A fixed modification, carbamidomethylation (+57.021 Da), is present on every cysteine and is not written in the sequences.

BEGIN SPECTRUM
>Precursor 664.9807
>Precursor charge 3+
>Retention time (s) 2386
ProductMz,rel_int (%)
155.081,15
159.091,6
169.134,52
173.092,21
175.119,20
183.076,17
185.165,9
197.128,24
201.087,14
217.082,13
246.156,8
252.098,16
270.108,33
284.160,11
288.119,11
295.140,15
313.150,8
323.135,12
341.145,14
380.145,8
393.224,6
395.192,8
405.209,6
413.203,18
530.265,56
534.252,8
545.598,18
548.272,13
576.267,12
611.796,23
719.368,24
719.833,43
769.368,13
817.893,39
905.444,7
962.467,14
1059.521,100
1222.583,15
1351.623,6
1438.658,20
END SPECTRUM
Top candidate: EASAPVSEYPGWGKETER
Assignment confidence: 99%
Other candidates: none found
Modified residues: none | Formula: C87H129N23O31 | Calculated monoisotopic mass: 1991.9225 Da | Precursor mass error: -1.1 ppm | Intensity explained: 85% | Bonds covered: 14 of 17 | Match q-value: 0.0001 | Protein: Corrinoid/iron-sulfur protein small subunit (acsD, Q07341) | Taxon: Moorella thermoacetica | Measured neutral mass: 1991.920 Da
Interpreted peaks: 1059.521 y9+; 530.265 y9++; 169.134 internal PV-CO; 719.833 y12++; 817.893 y14++; 270.108 b3-H2O+; 197.128 internal PV; 719.368 y6+; 611.796 y10++; 173.092 a2+; 175.119 y1+; 1438.658 y12+; 413.203 internal PVSE; 183.076 b2-H2O+; 1222.583 y10+; 155.081 internal PG; 341.145 b4-H2O+; 201.087 b2+; 962.467 y8+; 769.368 y13++; 217.082 internal SE; 576.267 internal PVSEY; 288.119 b3+; 284.160 internal PVS; 380.145 internal SEY; 534.252 y4+; 905.444 y7+; 405.209 y3+; 1351.623 y11+; 159.091 imm. W

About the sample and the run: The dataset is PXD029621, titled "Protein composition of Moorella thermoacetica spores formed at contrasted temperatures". Origin (species): Moorella thermoacetica ATCC 39073. Experimental condition: strain: ATCC 39073; material: spores; treatment: sporulation at 55 °C; medium: meat liver agar; extract: total spore protein extract. Cleavage enzyme: trypsin. Acquisition details: instrument Exactive Plus, fragmentation HCD.